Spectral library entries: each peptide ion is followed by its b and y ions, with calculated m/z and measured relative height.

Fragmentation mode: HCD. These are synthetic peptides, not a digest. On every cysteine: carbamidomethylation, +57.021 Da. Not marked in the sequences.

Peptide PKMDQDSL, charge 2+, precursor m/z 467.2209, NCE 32
132.102	100	y1
219.134	60	y2
226.155	37	b2
236.615	6	b4 2+
357.195	20	b3
358.158	15	b6 2+
401.674	10	b7 2+
472.222	26	b4
600.281	18	b5
715.308	31	b6
802.340	29	b7
836.382	9	y7

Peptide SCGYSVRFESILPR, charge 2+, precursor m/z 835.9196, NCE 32
175.119	71	y1
248.070	47	b2
272.172	95	y2
305.091	36	b3
385.256	20	y3
498.340	11	y4
555.187	11	b5
585.372	99	y5
587.253	20	b10 2+
712.388	16	y12 2+
792.404	12	y13 2+
810.356	14	b7
861.483	58	y7
1086.467	76	b9
1173.499	34	b10
1286.583	73	b11
1399.667	100	b12

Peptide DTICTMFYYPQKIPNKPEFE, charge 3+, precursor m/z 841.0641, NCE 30
148.060	17	y1
217.082	41	b2
295.129	19	y2
330.166	15	b3
430.711	10	y7 2+
490.197	6	b4
521.224	63	y4
591.244	3	b5
649.319	12	y5
663.856	43	y11 2+
745.388	29	y12 2+
763.362	4	y6
826.920	16	y13 2+
860.415	100	y7
900.454	32	y14 2+
965.974	24	y15 2+
973.499	18	y8
1016.498	36	y16 2+
1096.513	46	y17 2+
1101.594	9	y9
1153.055	8	y18 2+
1326.705	36	y11

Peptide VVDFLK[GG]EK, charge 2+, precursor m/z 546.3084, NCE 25
147.113	3	y1
199.144	52	b2
276.155	4	y2
314.171	17	b3
447.240	5	y6 2+
461.239	4	b4
496.774	9	y7 2+
518.293	19	y3
574.324	3	b5
631.377	15	y4
778.446	17	y5
816.461	2	b6
893.473	100	y6
945.504	1	b7
992.541	10	y7

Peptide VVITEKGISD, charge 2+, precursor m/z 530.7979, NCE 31
199.144	60	b2
519.277	26	y5
648.320	21	y6
749.368	77	y7
862.452	100	y8
961.520	10	y9

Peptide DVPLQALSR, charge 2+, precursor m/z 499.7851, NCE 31
175.119	2	y1
215.103	6	b2
262.151	2	y2
312.155	1	b3
344.211	1	y6 2+
375.235	4	y3
392.737	100	y7 2+
446.272	12	y4
574.331	32	y5
687.415	11	y6
784.468	32	y7

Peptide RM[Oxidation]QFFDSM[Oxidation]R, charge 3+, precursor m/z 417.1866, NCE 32
175.119	16	y1
205.097	1	y3 2+
216.605	13	b3 2+
290.139	2	b4 2+
304.144	31	b2
322.154	3	y2
409.186	31	y3
432.202	100	b3
524.213	59	y4
579.271	46	b4
671.282	17	y5
726.339	1	b5

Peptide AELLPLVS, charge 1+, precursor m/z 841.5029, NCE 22
205.118	1	y2
314.171	16	b3
415.255	100	y4
427.255	16	b4
524.308	4	b5
528.339	5	y5
637.392	13	b6
641.423	2	y6
736.460	50	b7

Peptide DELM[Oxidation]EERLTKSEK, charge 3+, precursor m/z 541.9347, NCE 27
147.113	3	y1
245.077	41	b2
358.161	5	b3
363.187	2	y3
431.261	3	y7 2+
460.195	1	b7 2+
491.282	2	y4
495.783	7	y8 2+
505.196	2	b4
560.304	19	y9 2+
592.330	2	y5
633.822	54	y10 2+
690.364	100	y11 2+
739.346	3	b12 2+
754.885	3	y12 2+

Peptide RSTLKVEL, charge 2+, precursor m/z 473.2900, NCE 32
132.102	10	y1
244.140	7	b2
261.145	8	y2
293.687	3	b5 2+
343.221	43	b6 2+
345.188	5	b3
360.213	2	y3
407.743	46	b7 2+
458.272	68	b4
488.308	3	y4
586.367	100	b5
685.436	47	b6
814.478	6	b7

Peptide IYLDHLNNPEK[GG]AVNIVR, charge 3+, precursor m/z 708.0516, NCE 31
175.119	23	y1
274.187	8	y2
277.155	24	b2
387.271	6	y3
457.283	12	y7 2+
492.251	5	b8 2+
501.314	34	y4
570.330	68	y9 2+
600.383	44	y5
627.352	7	y10 2+
642.325	17	b5
671.420	100	y6
755.409	17	b6
809.445	12	y13 2+
866.958	14	y14 2+
869.452	14	b7
913.558	52	y7
923.500	25	y15 2+
983.495	48	b8
1005.032	23	y16 2+
1042.600	14	y8
1139.653	21	y9
1209.590	8	b10

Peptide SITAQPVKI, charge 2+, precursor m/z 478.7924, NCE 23
132.102	3	y1
201.123	37	b2
260.197	14	y2
302.171	9	b3
373.208	3	b4
378.734	9	y7 2+
413.245	1	b8 2+
435.276	2	y8 2+
456.318	24	y4
501.267	6	b5
584.377	6	y5
655.414	14	y6
697.388	6	b7
756.461	100	y7
825.483	2	b8